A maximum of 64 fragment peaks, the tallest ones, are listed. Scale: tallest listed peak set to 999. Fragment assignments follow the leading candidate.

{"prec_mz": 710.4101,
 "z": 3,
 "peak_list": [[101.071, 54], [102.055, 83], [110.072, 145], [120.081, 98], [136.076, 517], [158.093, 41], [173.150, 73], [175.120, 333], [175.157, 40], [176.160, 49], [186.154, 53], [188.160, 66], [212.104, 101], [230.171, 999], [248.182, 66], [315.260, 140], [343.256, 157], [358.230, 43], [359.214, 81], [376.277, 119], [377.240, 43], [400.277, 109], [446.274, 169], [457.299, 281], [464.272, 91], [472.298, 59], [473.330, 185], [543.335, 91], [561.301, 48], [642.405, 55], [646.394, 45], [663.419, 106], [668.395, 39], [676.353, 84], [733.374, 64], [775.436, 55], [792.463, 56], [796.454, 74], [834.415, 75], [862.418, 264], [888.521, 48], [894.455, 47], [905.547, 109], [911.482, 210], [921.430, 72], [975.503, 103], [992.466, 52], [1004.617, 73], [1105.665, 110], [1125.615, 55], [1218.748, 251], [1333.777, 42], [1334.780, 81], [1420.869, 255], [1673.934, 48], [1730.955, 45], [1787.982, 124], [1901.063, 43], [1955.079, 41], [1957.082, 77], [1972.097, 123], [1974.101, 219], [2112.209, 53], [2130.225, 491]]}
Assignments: [(101.071, "immonium Q"), (102.055, "immonium E"), (158.093, "y1-NH3+"), (175.120, "y1+"), (212.104, "int(GGP)"), (230.171, "intact tag"), (315.260, "a1+"), (343.256, "b1+"), (400.277, "b2+"), (457.299, "b3+"), (646.394, "y3-NH3+"), (663.419, "y3+"), (668.395, "b5+"), (775.436, "y4-NH3+"), (792.463, "y4+"), (796.454, "b6+"), (888.521, "y5-NH3+"), (894.455, "b7-NH3+"), (905.547, "y5+"), (911.482, "b7+"), (1004.617, "y6+"), (1105.665, "y7+"), (1125.615, "b9+"), (1218.748, "y8+"), (1333.777, "y9+")]
Hits:
  (tmt)-LGGPNQDLTVLEMK(tmt)R	firm
Mods: a TMT 6/10/11-plex tag on the N-terminus and a TMT 6/10/11-plex tag on K14 | Elemental formula: C87[13C]8H163N23[15N]2O27S | Precursor mass error: +0.2 ppm | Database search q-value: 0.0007 | From protein: Protein OS-9 (OS9, Q13438) | Position in protein: 550-564 | Observed mass: 2128.208 Da | Order not shown by the fragments: P4-N5, M13-K14

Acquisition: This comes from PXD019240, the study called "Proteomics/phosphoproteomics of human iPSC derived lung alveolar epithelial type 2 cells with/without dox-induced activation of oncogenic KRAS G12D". The biological material was derived from Homo sapiens. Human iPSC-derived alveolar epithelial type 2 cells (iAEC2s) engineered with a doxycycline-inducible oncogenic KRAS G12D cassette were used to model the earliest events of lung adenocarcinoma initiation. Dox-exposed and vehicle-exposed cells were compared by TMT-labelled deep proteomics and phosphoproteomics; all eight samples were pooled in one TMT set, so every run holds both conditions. Conditions of this sample: strain: iPSC line with NKX2-1 GFP and SFTPC tdTomato reporters; material: iPSC-derived alveolar epithelial type 2 cells; genotype: doxycycline-inducible KRAS G12D in AAVS1; extract: whole proteome; tmt mix: doxycycline vs vehicle. The proteins were cleaved with trypsin. Recorded on Q Exactive HF-X. Processing: isotope clusters collapsed and converted to charge 1; other peaks left as measured.